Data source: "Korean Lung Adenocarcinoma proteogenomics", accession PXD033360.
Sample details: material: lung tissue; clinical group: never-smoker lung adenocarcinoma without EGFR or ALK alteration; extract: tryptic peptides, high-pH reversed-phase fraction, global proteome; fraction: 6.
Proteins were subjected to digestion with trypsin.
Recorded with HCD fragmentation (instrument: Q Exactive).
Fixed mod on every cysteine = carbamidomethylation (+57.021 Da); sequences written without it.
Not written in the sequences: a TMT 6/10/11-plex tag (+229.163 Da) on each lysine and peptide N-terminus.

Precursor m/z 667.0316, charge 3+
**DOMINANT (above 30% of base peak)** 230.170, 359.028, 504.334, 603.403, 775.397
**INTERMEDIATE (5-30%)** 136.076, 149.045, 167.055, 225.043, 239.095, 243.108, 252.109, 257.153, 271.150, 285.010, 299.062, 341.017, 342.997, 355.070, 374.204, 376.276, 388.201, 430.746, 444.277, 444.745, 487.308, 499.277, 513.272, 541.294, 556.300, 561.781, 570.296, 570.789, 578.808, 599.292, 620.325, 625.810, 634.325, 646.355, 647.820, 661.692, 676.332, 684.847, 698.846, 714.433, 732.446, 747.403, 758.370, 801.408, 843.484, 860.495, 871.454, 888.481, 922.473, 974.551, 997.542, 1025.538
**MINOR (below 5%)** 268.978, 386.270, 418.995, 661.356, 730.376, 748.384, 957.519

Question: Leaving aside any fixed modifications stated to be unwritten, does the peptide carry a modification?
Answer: No reportable modification.

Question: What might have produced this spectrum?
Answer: RMEELHNQEVQK
ID confidence: 99%

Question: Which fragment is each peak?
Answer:
  376.276 y(1)
  504.334 y(2)
  603.403 y(3)
  732.446 y(4)
  974.551 y(6)
  386.270 b(1)
  646.355 b(3)
  775.397 b(4)
  388.201 b(4)++
  888.481 b(5)
  444.745 b(5)++
  1025.538 b(6)
  513.272 b(6)++
  570.296 b(7)++
  634.325 b(8)++
  698.846 b(9)++
  748.384 b(10)++
  487.308 y(2)-NH3
  714.433 y(4)-H2O
  843.484 y(5)-NH3
  957.519 y(6)-NH3
  758.370 b(4)-NH3
  871.454 b(5)-NH3
  561.781 b(7)-NH3++
  625.810 b(8)-NH3++
  747.403 a(4)
  997.542 a(6)
  661.356 p-NH3+++
  243.108 int. NQ
  252.109 int. HN
  230.170 intact tag
  661.692 p-NH3+++ isotope

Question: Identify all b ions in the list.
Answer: b1, b3, b4, b5, b6, b7, b8, b9 and b10.

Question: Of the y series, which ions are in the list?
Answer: y1, y2, y3, y4 and y6.

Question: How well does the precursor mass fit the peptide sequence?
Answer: +0.4 ppm, based on a calculated m/z of 667.0314.